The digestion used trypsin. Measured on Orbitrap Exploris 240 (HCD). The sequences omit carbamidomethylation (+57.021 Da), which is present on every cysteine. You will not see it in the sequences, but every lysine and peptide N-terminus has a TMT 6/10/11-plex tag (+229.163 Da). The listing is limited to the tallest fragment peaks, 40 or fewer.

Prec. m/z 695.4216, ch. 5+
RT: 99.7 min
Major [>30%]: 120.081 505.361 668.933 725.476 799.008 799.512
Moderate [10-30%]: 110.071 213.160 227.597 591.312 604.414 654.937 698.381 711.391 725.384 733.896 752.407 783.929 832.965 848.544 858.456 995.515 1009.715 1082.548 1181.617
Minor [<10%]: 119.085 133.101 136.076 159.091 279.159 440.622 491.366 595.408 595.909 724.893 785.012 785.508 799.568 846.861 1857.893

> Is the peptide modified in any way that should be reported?
None to report.

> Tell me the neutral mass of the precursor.
Computed: 3472.072 Da. Method: (m/z − 1.00728) × 5.

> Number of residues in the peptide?
A total of 27 residues.

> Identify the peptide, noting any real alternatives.
LKVPIPTELFVIVVATIVSHFGQLHTR
Probability: 0.99

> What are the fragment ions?
725.476 is b9^2, 668.933 is b8^2, 799.512 is b10^2 M+1, 505.361 is b5^2, 120.081 is imm(F), 799.008 is b10^2, 1181.617 is y10, 1082.548 is y9, 848.544 is b11^2, 733.896 is y13^2, 110.071 is imm(H), 711.391 is y6, 858.456 is y7, 995.515 is y8, 213.160 is int. VI, 832.965 is y15^2, 1009.715 is b5, 725.384 is y13-NH3^2, 698.381 is y12^2, 604.414 is b7^2, 591.312 is y10^2, 724.893 is y13-H2O^2, 595.909 is b7-H2O^2 M+1, 595.408 is b7-H2O^2

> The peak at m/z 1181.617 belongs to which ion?
m/z 1181.617 is labelled y10, which refers to the last 10 residues (VSHFGQLHTR), charge 1+.